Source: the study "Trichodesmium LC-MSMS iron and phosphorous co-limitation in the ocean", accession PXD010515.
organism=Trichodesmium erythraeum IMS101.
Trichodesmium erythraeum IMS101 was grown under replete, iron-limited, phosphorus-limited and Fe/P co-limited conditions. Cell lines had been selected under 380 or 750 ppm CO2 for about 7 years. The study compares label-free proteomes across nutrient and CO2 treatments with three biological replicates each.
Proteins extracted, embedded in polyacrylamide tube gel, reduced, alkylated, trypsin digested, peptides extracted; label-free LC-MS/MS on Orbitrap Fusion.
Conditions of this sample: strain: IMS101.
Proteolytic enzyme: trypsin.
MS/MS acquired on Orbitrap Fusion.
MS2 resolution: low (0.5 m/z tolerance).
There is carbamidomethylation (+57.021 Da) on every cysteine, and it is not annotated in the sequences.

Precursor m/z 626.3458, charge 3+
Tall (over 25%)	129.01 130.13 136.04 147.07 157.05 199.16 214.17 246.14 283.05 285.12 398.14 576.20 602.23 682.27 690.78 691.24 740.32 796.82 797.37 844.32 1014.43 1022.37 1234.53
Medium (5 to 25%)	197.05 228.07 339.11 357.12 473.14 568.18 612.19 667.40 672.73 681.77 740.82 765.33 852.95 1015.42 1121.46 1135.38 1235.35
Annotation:
mz,ion
147.07,y1
246.14,y2
473.14,y4
602.23,y5
1014.43,y9
576.20,y10²⁺
612.19,y11²⁺
691.24,y13²⁺
740.32,y14²⁺
796.82,y15²⁺
157.05,b2
285.12,b3
398.14,b4
129.01,a2 or y1-H2O
228.07,y2-H2O or y4-H2O²⁺
682.27,y13-NH3²⁺ or y13-H2O²⁺
1015.42,y9 M+1
Sequences that fit:
1) GVQLVGTAHGNQIENLVK (confident, 99%)
Error: -0.6 ppm; Matched intensity: 57%; Bond coverage: 11 of 17; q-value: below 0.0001; From protein: Single-stranded nucleic acid binding R3H (Tery_3015, Q110A4); Precursor neutral mass: 1876.016 Da; Stretches of unproven order: G1-V2, G6-T7, G10-I13, N15-L16